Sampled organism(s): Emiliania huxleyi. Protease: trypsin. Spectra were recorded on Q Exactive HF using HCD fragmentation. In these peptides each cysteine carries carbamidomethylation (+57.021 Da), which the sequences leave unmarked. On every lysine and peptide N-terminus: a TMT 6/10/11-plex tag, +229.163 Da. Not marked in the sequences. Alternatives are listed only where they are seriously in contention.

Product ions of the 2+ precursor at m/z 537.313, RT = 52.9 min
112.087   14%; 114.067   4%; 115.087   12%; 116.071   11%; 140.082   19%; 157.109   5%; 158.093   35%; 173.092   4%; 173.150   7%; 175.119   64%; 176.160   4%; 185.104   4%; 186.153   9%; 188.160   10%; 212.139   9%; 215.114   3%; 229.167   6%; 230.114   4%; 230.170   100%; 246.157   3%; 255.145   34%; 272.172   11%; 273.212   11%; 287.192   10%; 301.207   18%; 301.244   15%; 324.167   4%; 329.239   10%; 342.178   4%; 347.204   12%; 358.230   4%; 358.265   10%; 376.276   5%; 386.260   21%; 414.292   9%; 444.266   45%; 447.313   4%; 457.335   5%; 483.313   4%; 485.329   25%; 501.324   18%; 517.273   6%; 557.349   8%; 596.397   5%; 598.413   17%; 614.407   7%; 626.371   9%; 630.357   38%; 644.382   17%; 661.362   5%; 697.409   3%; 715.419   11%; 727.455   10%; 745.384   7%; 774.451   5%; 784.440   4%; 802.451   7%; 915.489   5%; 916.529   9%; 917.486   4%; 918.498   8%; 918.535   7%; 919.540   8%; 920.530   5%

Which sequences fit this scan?
  VDLSASPR	0.99

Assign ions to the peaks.
112.087: imm R-NH3
157.109: y1-H2O
158.093: y1-NH3
175.119: y1
230.170: intact tag
255.145: y2-NH3
272.172: y2
301.244: a1
329.239: b1
342.178: y3-NH3
444.266: b2
517.273: y5
557.349: b3
626.371: b4-H2O
630.357: y6
644.382: b4
697.409: b5-H2O
715.419: b5
745.384: y7
774.451: a6
784.440: b6-H2O
802.451: b6

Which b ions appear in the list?
b1, b2, b3, b4, b5 and b6.